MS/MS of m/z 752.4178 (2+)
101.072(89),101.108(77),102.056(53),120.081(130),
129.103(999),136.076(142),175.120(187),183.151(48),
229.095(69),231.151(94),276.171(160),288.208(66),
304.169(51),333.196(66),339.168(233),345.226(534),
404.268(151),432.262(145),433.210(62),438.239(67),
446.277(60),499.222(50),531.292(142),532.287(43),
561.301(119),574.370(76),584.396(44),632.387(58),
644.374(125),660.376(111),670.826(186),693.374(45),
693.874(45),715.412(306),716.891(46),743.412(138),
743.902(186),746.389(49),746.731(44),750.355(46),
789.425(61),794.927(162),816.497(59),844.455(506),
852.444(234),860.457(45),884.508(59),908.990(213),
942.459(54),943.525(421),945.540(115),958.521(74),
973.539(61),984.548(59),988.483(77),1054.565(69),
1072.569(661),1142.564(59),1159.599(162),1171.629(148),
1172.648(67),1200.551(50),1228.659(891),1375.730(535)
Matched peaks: 101.108 a1 | 102.056 immonium E | 120.081 immonium F | 175.120 y1 | 276.171 b2 | 288.208 y2 | 304.169 internal FGV | 333.196 b3 | 345.226 y3 | 404.268 a4 | 432.262 b4 | 433.210 internal FGVE | 531.292 y5 | 561.301 b5 | 644.374 y6 | 660.376 b6 | 715.412 y7 | 743.412 prec-H2O^2 | 743.902 prec-NH3^2 | 789.425 b7 | 844.455 y8 | 860.457 b8 | 943.525 y9 | 945.540 a9 | 973.539 b9 | 1054.565 y10-H2O | 1072.569 y10 | 1159.599 b11 | 1171.629 y11 | 1228.659 y12 | 1375.730 y13
Best candidate: KFGVEVEALADGLR [99%]
PTMs: none
Formula: C67H110N18O21
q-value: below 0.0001
Neutral mass: 1502.821 Da

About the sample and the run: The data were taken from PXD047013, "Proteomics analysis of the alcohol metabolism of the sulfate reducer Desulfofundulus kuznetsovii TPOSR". The sample was obtained from Desulfofundulus sp. TPOSR. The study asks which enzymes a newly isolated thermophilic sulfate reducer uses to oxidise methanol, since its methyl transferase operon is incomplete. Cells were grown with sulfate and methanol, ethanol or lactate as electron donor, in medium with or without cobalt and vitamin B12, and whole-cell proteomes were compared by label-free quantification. Experimental condition: strain: TPOSR (DSM 110707); genome: GCF_011393055.1; material: cells; treatment: lactate (20 mM) as electron donor; time: mid-exponential phase. The proteins underwent trypsin digestion. Acquisition: HCD on Orbitrap Exploris 480.